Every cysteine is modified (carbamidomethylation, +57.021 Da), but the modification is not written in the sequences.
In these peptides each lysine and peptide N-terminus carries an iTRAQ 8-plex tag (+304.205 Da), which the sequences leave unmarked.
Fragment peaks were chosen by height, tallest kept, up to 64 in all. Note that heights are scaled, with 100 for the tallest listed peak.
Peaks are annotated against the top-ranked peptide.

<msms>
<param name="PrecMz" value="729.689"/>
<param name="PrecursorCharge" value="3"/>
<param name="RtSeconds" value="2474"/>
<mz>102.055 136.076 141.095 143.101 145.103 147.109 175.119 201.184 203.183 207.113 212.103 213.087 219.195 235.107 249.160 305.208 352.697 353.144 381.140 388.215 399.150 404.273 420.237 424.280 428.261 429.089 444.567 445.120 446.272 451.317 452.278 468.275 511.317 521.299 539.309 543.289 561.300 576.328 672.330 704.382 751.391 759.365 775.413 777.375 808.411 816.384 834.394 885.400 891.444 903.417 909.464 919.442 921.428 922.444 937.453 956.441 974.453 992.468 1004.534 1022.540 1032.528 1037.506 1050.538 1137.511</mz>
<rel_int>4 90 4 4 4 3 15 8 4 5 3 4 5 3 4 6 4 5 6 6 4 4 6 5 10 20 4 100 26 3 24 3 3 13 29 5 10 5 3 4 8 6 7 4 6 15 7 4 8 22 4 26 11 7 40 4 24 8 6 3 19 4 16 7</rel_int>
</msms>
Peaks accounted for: no ion series assigned
Likeliest peptide: unassigned
Precursor neutral mass: 2186.045 Da

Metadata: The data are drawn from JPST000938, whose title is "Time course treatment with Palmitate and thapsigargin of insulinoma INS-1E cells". organism=Rattus rattus. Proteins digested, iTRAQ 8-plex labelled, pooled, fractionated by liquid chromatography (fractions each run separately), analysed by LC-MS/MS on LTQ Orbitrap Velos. The sample: material: INS-1E insulinoma cells; strain: INS-1E. Protein digestion was performed with trypsin. Instrument = LTQ Orbitrap Velos; fragmentation = HCD.